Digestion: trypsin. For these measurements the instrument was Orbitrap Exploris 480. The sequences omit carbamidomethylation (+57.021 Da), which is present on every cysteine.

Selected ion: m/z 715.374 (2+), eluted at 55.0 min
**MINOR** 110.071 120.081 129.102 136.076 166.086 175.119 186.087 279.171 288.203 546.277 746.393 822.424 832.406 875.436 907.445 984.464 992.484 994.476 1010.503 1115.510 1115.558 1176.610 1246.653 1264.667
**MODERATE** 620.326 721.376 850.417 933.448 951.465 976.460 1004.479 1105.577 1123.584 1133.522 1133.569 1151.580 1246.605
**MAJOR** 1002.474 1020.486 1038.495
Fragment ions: y1 at 166.086 | y2 at 279.171 | b6 at 620.326 | b7 at 721.376 | b8 at 850.417 | b9 at 951.465 | b10 at 1038.495 | b11 at 1151.580 | b12 at 1264.667 | b8-H2O at 832.406 | b9-H2O at 933.448 | b10-H2O at 1020.486 | b11-H2O at 1133.569 | b12-H2O at 1246.653 | a8 at 822.424 | a10 at 1010.503 | a11 at 1123.584 | Imm-H at 110.071 | Imm-F at 120.081
Rank 1: GRPATHTETSILF (firm)
Modified residues: none | Molecular formula: C63H100N18O20 | Calculated monoisotopic mass: 1428.7361 Da | Share of listed intensity explained: 68% | Precursor neutral mass: 1428.733 Da | Cleavage: one end was not made by the enzyme